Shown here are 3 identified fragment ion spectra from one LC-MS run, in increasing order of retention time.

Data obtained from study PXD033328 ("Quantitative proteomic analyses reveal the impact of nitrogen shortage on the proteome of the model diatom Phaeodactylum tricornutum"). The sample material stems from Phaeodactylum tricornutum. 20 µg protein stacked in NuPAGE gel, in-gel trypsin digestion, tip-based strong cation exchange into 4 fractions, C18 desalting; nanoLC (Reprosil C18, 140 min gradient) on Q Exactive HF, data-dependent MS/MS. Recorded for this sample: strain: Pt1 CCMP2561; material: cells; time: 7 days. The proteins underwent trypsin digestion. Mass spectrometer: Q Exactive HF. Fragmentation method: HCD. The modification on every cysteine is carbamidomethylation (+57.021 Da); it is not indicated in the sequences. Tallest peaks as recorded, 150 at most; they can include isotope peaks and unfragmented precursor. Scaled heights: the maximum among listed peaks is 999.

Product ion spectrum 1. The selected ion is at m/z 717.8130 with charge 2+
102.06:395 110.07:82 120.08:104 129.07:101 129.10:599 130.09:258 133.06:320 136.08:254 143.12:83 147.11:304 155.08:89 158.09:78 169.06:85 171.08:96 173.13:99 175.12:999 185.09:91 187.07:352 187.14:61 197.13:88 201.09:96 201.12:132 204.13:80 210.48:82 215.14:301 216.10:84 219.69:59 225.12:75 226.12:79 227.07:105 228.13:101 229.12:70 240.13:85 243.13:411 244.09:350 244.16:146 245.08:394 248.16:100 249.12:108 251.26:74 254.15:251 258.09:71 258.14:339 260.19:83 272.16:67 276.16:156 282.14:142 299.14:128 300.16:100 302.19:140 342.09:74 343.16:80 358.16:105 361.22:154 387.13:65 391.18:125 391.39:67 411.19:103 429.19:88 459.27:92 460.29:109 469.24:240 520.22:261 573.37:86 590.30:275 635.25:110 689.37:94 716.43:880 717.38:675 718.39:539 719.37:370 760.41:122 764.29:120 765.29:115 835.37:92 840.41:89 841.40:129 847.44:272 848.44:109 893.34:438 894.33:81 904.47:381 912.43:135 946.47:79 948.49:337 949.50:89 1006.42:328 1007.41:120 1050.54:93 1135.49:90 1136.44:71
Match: EGLEIEEDEDEK
How sure: confident, 99%
Mods: none
Error: +4.8 ppm
Order taken from the database: E1-G2
Identified fragments: a1 102.06, y1-H2O 129.10, y1-NH3 130.09, y1 147.11, b2-H2O 169.06, b2 187.07, y2-H2O 258.14, a3 272.16, y2 276.16, b3-H2O 282.14, b3 300.16, y3 391.18, b4-H2O 411.19, b4 429.19, y4 520.22, y5 635.25, y6 764.29, y6 13C 765.29, y7 893.34, y7 13C 894.33, y8 1006.42, y8 13C 1007.41, y9 1135.49

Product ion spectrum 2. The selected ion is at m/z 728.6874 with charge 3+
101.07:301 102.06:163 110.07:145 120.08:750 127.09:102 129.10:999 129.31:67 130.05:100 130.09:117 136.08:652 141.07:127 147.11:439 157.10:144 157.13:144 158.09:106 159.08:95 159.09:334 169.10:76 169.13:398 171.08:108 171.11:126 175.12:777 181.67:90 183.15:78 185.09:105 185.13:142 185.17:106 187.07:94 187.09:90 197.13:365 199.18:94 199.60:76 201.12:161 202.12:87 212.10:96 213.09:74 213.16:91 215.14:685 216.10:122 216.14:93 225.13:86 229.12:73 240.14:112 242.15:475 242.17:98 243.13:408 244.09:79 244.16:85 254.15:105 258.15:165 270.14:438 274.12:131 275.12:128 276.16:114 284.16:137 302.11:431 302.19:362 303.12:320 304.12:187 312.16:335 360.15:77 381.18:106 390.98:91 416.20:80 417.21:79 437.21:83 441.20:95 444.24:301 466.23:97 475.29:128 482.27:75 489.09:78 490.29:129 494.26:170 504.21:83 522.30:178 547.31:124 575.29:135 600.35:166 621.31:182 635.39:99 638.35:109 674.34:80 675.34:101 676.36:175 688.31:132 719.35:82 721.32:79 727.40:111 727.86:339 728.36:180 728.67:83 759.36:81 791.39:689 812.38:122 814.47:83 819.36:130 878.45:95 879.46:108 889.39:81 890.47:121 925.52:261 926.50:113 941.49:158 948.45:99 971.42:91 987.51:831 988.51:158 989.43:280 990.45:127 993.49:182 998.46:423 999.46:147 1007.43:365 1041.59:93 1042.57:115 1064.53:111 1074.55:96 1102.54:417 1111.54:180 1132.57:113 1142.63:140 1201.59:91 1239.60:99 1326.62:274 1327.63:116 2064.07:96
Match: KGQFNEDSTLADGSLMTIEK
How sure: fairly confident, 90%
Mods: none
Error: -0.6 ppm
Order taken from the database: K1-N5, E6-D7, S8-T9, D12-M16, T17-I18
Identified fragments: Imm-Q 101.07, Imm-E 102.06, Imm-F 120.08, y1-H2O 129.10, y1-NH3 130.09, y1 147.11, b2-NH3 169.10, y2-H2O 258.15, y2 276.16, y4 490.29, b5 575.29, y13-H2O++ 674.34, b7 819.36, b17-H2O++ 889.39, b9-H2O 989.43, y9 993.49, b9 1007.43, y10 1064.53

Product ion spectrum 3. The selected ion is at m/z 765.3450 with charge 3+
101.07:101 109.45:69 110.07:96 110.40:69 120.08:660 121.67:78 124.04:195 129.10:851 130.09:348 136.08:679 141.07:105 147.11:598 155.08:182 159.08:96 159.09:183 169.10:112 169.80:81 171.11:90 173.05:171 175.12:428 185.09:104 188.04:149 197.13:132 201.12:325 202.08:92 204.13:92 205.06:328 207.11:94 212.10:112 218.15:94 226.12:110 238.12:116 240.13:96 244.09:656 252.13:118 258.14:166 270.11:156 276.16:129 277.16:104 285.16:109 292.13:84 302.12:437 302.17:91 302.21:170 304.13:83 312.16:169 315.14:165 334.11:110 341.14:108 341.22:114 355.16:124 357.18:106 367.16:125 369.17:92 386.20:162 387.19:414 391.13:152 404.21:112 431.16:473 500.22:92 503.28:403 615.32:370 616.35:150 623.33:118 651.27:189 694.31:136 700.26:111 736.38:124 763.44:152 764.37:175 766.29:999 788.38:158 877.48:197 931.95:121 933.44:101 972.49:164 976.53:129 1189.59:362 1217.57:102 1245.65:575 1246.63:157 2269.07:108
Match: GM[Oxidation]ADEVPGM[Oxidation]EPGDVNFIVQEK
How sure: confident, 98%
Mods: oxidation on M2 and oxidation on M9
Error: -4.8 ppm
Order taken from the database: G1-M2, A3-D4, E5-E10, P11-D13, F16-I17
Identified fragments: Imm-Q 101.07, Imm-F 120.08, y1-H2O 129.10, y1-NH3 130.09, b2-CH4SO 141.07, y1 147.11, b2 205.06, b3-CH4SO 212.10, y2-H2O 258.14, int. PGD 270.11, y2 276.16, int. PGM[Oxidation] 302.12, int. M[Oxidation]AD 334.11, int. IVQ 341.22, int. VQE 357.18, y3-H2O 386.20, y3-NH3 387.19, b4 391.13, y3 404.21, int. PGM[Oxidation]E 431.16, y4 503.28, y11++ 623.33, y6 763.44, y7 877.48, y8 976.53, y11 1245.65